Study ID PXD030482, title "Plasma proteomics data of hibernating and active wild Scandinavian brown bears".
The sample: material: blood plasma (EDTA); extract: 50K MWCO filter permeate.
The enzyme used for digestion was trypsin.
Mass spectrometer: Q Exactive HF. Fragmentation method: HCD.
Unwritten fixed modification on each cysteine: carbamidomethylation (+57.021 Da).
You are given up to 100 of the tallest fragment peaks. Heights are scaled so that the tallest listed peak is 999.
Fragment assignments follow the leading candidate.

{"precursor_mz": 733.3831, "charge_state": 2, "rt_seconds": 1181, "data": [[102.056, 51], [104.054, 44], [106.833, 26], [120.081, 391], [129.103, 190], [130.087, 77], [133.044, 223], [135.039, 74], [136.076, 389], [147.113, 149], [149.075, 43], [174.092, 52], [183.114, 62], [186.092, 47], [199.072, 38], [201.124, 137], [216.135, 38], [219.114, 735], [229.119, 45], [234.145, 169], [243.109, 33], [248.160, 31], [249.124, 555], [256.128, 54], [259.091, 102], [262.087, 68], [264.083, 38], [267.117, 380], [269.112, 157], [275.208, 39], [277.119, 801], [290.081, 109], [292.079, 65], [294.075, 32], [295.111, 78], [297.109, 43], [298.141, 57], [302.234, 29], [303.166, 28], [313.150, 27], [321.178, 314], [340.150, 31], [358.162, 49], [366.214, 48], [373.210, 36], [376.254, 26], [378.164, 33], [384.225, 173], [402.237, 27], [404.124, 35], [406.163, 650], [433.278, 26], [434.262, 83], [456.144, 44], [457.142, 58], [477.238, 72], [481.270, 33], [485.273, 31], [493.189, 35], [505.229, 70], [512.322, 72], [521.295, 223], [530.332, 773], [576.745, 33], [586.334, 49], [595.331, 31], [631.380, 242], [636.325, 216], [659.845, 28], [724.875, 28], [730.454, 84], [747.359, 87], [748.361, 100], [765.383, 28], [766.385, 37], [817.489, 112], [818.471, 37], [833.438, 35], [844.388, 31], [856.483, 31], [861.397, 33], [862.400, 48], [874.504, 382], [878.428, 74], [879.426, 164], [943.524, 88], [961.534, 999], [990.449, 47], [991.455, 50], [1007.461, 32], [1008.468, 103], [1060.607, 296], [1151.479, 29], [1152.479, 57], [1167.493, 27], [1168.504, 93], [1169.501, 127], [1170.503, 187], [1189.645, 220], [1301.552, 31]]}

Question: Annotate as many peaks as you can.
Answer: 147.11 [y1+ +K]; 275.21 [y2+ +K]; 376.25 [y3+ +T]; 433.28 [y4+ +G]; 530.33 [y5+ +P]; 631.38 [y6+ +T]; 730.45 [y7+ +V]; 817.49 [y8+ +S]; 874.50 [y9+ +G]; 961.53 [y10+ +S]; 481.27 [y10++]; 1060.61 [y11+ +V]; 1189.65 [y12+ +E]; 595.33 [y12++]; 659.85 [y13++ +E]; 277.12 [b2+ +FE]; 406.16 [b3+ +E]; 505.23 [b4+ +V]; 129.10 [y1-H2O+]; 130.09 [y1-NH3+]; 512.32 [y5-H2O+]; 856.48 [y9-H2O+]; 943.52 [y10-H2O+]; 249.12 [a2+]; 378.16 [a3+]; 477.24 [a4+]; 724.88 [precursor-NH3++]; 183.11 [int(VT-H2O)]; 201.12 [int(VT)]; 229.12 [int(EV)]; 256.13 [int(TPG)]; 259.09 [int(EE)]; 340.15 [int(EEV-H2O)]; 358.16 [int(EEV)]; 384.23 [int(PGTK)]; 102.06 [Imm-E]; 120.08 [Imm-F]

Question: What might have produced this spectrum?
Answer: FEEVSGSVTPGTKK
Confidence: confident

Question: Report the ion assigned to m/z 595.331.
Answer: Ion y12++ is the peak at m/z 595.331: the last 12 residues (EVSGSVTPGTKK), charge 2+.

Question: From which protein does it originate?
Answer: Fibrinogen alpha chain (A0A452RFM8, Ursus americanus), residues 613 to 626 (shared; other genes: 2).